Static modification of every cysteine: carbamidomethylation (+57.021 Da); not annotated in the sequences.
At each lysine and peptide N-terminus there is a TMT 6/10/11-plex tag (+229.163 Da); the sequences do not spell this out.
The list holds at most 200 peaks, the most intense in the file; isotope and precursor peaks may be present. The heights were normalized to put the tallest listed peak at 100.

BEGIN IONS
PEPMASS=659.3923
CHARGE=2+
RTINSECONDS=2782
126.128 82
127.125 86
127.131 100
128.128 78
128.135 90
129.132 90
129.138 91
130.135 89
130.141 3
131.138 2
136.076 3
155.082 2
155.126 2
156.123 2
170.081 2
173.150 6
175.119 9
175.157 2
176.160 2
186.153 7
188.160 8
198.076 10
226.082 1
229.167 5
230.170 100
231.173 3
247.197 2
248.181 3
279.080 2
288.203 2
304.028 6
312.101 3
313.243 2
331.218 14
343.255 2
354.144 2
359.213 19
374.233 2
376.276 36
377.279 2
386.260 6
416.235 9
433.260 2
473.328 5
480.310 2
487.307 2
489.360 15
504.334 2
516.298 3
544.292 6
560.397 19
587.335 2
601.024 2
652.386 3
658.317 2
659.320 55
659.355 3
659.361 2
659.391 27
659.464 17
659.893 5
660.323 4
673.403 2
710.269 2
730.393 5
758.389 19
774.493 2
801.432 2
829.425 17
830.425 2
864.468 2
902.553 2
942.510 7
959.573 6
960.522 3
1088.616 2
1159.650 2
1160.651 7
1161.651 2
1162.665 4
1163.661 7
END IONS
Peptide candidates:
#1 EGQDVALK (confidence 99%)
Modified residues: only the fixed ones | Molecular formula: C52[13C]8H102N12[15N]2O18 | Theoretical neutral mass: 1316.7706 Da | Matched intensity: 82% | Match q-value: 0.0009 | Protein match: Large ribosomal subunit protein mL54 (Mrpl54, Q9CPW3)
Fragment annotation:
- 126.128: tag reporter
- 127.125: tag reporter
- 127.131: tag reporter
- 128.128: tag reporter
- 128.135: tag reporter
- 129.132: tag reporter
- 129.138: tag reporter
- 130.135: tag reporter
- 130.141: tag reporter
- 131.138: tag reporter
- 230.170: tag ion
- 231.173: tag ion 13C
- 331.218: a1
- 359.213: b1
- 376.276: y1
- 377.279: y1 13C
- 416.235: b2
- 489.360: y2
- 516.298: a3
- 544.292: b3
- 560.397: y3
- 659.391: parent^2
- 659.893: parent^2 13C
- 730.393: a5
- 758.389: b5
- 774.493: y5
- 801.432: a6
- 829.425: b6
- 830.425: b6 13C
- 902.553: y6
- 942.510: b7
- 959.573: y7

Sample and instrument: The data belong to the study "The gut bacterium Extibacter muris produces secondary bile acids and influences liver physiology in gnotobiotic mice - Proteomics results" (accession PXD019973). Species of origin: Mus musculus. Recorded for this sample: material: liver. Digested with trypsin. Instrument: Q Exactive HF.